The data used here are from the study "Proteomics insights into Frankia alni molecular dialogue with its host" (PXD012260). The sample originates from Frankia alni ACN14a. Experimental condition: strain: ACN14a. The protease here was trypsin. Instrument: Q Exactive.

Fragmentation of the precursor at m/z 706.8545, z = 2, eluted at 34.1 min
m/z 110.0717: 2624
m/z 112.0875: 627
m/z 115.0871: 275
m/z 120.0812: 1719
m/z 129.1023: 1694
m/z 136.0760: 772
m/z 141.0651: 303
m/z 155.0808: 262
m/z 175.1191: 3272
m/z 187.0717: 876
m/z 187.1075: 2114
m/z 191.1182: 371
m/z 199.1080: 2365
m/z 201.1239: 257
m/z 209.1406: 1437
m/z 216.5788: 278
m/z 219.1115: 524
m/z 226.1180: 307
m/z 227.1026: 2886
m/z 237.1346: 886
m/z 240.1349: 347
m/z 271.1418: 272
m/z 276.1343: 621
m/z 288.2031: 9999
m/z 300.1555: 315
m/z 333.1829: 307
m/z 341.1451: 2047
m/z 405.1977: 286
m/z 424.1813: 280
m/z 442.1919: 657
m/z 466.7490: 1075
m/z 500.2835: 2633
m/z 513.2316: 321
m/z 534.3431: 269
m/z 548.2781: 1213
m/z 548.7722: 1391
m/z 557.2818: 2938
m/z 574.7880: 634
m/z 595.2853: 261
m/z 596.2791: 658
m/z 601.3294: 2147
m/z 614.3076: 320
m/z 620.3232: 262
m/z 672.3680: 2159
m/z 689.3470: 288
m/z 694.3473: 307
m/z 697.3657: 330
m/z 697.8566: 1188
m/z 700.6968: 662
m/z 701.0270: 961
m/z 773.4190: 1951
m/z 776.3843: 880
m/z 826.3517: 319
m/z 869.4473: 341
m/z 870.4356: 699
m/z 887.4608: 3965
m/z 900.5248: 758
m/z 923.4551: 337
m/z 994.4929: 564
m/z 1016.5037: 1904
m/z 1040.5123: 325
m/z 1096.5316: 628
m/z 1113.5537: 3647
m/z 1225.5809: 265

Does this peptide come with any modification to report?
No.

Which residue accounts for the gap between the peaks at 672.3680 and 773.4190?
gap=101.0510; residue=threonine (T); residue mass=101.0477

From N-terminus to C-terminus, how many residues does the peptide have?
13 residues in total.

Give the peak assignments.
{"imm(R-NH3)": 112.09, "y1": 175.12, "b2": 187.07, "internal TP": 199.11, "internal PE": 227.10, "y2": 288.20, "b3": 300.16, "internal PEN": 341.15, "internal PENT": 442.19, "y4": 500.28, "internal PENTA": 513.23, "y10-H2O^2": 548.28, "y10-NH3^2": 548.77, "y10^2": 557.28, "y5": 601.33, "y6": 672.37, "p-H2O^2": 697.86, "y7": 773.42, "y8-H2O": 869.45, "y8-NH3": 870.44, "y8": 887.46, "y9": 1016.50, "y10-NH3": 1096.53, "y10": 1113.55}

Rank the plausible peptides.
{"ADLPENTATPDIR": "almost certain, 99%"}

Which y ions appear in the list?
y1, y2, y4, y5, y6, y7, y8, y9 and y10.

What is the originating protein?
Urease subunit alpha (ureC, Q0RQS0), residues 531 to 543.